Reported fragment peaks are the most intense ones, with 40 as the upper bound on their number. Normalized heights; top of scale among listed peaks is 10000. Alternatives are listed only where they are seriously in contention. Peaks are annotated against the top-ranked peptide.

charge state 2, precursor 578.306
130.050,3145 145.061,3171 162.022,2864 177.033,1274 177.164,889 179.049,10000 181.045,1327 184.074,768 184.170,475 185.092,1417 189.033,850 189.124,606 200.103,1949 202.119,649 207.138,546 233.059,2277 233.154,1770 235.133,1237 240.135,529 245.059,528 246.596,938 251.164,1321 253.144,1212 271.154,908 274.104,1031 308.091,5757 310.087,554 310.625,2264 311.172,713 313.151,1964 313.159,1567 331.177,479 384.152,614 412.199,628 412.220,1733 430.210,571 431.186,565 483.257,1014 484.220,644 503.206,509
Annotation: 189.124 y2, 185.092 b2, 313.151 b3, 412.220 b4, 483.257 b5
Possible sequences:
* (+42.01)-AAQVAPAAASSLG - 90%
Mods: acetylation on the N-terminus; Bond coverage: 5 of 12; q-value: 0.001; Source protein: AT-rich interactive domain-containing protein 1A (Arid1a, A2BH40); Protein positions: 2-14

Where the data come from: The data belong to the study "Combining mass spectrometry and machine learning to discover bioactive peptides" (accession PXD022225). This sample is of Mus musculus origin. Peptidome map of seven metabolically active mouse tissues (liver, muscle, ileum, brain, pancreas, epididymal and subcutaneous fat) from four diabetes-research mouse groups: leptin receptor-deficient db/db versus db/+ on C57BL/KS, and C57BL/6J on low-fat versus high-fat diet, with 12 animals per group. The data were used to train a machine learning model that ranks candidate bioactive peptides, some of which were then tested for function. Was there a digestion step? No, the peptides were measured without protease treatment. The fragments were produced by HCD.